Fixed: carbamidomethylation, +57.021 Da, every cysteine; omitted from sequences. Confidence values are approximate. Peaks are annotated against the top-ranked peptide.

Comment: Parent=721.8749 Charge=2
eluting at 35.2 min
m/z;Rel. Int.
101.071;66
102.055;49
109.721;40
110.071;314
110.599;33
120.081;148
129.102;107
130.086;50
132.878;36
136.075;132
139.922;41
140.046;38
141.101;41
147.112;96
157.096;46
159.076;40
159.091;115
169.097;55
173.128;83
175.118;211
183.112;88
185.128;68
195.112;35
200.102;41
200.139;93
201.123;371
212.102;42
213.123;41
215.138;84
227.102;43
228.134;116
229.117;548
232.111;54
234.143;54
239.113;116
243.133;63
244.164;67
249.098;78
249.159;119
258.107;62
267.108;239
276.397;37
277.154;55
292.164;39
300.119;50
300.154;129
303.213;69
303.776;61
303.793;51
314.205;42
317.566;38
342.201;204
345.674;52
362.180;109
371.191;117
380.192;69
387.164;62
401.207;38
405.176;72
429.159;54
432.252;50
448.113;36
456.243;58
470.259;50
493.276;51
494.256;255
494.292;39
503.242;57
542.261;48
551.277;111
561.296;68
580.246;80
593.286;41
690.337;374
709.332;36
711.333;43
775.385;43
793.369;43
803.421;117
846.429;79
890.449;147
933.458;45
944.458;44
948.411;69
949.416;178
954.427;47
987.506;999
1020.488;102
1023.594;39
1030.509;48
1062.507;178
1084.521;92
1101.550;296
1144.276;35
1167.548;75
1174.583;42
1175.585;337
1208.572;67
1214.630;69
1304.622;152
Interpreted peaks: 102.055 imm(E); 175.118 y1; 201.123 a2; 229.117 b2; 303.213 y2; 314.205 a3; 342.201 b3; 432.252 y3; 456.243 b4; 494.256 y8^2+; 551.277 y9^2+; 561.296 y4; 690.337 y5; 803.421 y6; 890.449 y7; 987.506 y8; 1084.521 y9-NH3; 1101.550 y9; 1214.630 y10
Leading candidate: DLLNPSLEEEKR
Confidence: confident, 99%
PTMs: none
Formula: C61H103N17O23
Calculated mass: 1441.7413 Da
Bond coverage: 10 of 11
Observed mass: 1441.735 Da

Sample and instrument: Origin (species): Actinia fragacea. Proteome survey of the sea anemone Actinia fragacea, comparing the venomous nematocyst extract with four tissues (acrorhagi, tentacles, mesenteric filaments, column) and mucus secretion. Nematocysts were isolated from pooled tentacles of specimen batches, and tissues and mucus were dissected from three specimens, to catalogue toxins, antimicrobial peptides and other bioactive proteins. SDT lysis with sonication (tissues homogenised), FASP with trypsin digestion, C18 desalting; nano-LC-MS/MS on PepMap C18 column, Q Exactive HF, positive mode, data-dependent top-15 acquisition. Experimental condition: extract: SDT buffer protein extract, trypsin digest. The digestion used trypsin. Measured on Q Exactive HF (HCD).